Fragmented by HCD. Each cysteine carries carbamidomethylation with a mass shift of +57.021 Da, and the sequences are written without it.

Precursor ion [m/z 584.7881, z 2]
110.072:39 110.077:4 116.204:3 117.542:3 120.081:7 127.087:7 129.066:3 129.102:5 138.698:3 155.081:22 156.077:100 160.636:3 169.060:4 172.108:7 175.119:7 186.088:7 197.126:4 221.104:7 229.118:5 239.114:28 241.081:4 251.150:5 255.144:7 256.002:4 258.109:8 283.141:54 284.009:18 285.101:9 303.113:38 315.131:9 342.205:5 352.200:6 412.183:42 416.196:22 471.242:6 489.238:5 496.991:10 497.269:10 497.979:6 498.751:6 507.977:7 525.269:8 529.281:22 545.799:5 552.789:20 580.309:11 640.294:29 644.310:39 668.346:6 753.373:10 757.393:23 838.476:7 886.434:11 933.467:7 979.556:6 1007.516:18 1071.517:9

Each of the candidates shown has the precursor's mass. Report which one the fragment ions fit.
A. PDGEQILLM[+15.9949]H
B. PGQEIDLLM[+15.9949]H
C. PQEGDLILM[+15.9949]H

Selected: B, PGQEIDLLM[+15.9949]H. b and y ion matches: 7 for A, 14 for B and 9 for C.

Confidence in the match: very strong
Peaks accounted for:
ion	m/z
y1+	156.077
y2+	303.113
y3+	416.196
y4+	529.281
y5+	644.310
y6+	757.393
y7+	886.434
y9+	1071.517
b2+	155.081
b3+	283.141
b4+	412.183
b5+	525.269
b6+	640.294
b7+	753.373
y2-CH4SO+	239.114
y2-H2O+	285.101
y3-CH4SO+	352.200
y5-CH4SO+	580.309
y9-CH4SO+	1007.516
a2+	127.087
a3+	255.144
a5+	497.269
precursor-CH4SO++	552.789
internal GQ	186.088
internal ID	229.118
internal QE	258.109
internal GQE	315.131
internal IDL	342.205
internal DLLM[+15.9949]	489.238
H immonium	110.072